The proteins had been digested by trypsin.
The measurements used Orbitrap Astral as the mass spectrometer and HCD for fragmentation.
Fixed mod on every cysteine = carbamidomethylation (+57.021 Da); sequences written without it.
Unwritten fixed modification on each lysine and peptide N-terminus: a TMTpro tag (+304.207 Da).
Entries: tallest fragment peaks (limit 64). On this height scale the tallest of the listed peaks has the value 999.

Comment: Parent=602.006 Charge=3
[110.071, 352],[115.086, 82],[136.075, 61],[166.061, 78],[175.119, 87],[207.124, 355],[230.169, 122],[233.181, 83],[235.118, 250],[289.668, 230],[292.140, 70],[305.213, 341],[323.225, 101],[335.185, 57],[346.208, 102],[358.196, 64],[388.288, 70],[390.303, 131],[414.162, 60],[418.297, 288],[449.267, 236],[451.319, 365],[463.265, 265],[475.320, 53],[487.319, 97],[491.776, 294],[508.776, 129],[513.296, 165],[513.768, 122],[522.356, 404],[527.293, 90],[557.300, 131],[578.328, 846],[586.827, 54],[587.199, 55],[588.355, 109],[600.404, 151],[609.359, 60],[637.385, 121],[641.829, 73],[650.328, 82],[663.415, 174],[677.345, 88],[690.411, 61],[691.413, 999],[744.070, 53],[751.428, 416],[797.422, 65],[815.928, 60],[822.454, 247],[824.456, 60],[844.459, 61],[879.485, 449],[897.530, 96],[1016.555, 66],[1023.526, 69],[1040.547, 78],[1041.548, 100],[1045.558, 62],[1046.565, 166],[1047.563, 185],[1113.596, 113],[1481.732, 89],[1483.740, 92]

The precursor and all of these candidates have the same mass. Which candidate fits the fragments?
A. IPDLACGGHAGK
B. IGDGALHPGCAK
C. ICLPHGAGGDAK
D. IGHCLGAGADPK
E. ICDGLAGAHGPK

C, sequence ICLPHGAGGDAK. Matched b and y ions by option: 3 for A, 6 for B, 16 for C, 4 for D and 4 for E.

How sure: very high, 99%
Interpreted peaks: b3 at 691.413 | b2 at 578.328 | y7 at 879.485 | y5 at 751.428 | y2 at 522.356 | y1 at 451.319 | internal PH-28 at 207.124 | imm(H) at 110.071 | whole tag at 305.213 | b6^2 at 491.776 | b1 at 418.297 | b5^2 at 463.265 | internal PH at 235.118 | a3 at 663.415 | a1 at 390.303 | y9^2 at 557.300 | y8^2 at 508.776 | y3 at 637.385 | y9 at 1113.596 | b7^2 at 527.293 | b11^2 at 677.345 | b10^2 at 641.829 | internal PHG at 292.140